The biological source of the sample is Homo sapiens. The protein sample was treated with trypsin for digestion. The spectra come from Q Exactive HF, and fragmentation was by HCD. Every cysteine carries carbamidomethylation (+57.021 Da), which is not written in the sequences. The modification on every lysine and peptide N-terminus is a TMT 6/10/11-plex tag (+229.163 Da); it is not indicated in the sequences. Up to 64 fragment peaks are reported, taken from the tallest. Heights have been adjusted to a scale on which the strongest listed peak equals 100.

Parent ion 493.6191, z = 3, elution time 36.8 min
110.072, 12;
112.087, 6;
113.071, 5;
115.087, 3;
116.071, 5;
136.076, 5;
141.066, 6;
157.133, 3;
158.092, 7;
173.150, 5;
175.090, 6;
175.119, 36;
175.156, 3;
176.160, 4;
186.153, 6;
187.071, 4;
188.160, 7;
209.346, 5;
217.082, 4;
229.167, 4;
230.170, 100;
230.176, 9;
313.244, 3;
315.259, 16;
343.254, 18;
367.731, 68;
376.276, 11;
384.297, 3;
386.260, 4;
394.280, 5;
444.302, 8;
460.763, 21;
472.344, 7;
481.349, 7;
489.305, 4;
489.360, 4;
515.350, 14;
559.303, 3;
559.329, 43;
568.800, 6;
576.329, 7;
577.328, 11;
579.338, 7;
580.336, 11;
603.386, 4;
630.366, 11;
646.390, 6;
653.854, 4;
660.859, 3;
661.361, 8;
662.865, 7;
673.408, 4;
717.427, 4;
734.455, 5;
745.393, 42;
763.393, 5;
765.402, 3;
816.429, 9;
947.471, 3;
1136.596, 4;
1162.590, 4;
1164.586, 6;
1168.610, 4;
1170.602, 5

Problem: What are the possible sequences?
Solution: LAQ[+0.9840]SDMAKR, 90%

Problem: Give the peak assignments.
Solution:
- y1, 175.119
- y4, 734.455
- y4(2+), 367.731
- y8, 1136.596
- y8(2+), 568.800
- b1, 343.254
- b4, 630.366
- b5, 745.393
- b7, 947.471
- y1-NH3, 158.092
- y2-NH3, 515.350
- y4-NH3, 717.427
- a1, 315.259
- imm. R-NH3, 112.087
- intact tag, 230.170